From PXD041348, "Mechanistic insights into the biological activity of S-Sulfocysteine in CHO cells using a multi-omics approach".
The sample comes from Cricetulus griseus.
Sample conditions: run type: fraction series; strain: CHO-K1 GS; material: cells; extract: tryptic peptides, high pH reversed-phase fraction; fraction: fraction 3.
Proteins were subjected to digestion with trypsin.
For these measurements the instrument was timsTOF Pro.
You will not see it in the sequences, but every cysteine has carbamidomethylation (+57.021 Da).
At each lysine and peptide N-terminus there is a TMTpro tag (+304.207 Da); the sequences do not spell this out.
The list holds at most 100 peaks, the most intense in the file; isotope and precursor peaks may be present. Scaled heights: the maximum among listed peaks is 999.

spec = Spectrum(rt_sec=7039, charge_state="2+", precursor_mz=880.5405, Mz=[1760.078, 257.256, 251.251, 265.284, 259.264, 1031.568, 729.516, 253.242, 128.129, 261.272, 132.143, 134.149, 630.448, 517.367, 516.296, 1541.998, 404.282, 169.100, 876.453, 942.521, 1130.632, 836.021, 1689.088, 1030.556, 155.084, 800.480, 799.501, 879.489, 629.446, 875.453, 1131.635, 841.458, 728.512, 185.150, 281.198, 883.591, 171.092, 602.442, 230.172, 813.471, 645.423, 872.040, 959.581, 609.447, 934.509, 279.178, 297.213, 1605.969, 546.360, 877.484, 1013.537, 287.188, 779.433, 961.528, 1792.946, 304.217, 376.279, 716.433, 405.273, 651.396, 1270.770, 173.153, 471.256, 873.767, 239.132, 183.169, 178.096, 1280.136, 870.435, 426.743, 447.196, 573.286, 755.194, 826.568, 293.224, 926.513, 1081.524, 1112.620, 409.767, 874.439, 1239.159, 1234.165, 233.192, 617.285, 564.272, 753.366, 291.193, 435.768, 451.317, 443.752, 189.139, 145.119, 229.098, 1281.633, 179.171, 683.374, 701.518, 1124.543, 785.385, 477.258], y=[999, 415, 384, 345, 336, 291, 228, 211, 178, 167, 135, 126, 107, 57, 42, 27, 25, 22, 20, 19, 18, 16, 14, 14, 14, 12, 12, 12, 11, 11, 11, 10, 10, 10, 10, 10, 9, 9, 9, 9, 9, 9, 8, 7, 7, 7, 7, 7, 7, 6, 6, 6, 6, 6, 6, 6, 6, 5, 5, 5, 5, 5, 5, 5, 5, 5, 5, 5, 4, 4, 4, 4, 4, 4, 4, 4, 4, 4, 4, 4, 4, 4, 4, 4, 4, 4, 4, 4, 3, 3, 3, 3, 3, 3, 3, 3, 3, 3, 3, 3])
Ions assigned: 128.13 tag reporter, 132.14 tag reporter, 134.15 tag reporter, 404.28 b1, 516.30 y7++, 517.37 b2, 630.45 b3, 651.40 y3, 729.52 b4, 826.57 b5, 836.02 b10++, 872.04 precursor-NH3++, 877.48 y5, 883.59 b6, 934.51 y6, 942.52 internal-PGPEKE, 1031.57 y7, 1112.62 y8-H2O, 1130.63 y8, 1131.64 y8 isotope, 1542.00 b9, 1760.08 precursor
Interpretation: VLLVPGPEKEA - firm
PTMs: only the fixed ones
Molecular formula: C69[13C]14H140N14[15N]4O22
Matched intensity: 50%
Bonds covered: 9 of 10
Precursor neutral mass: 1759.066 Da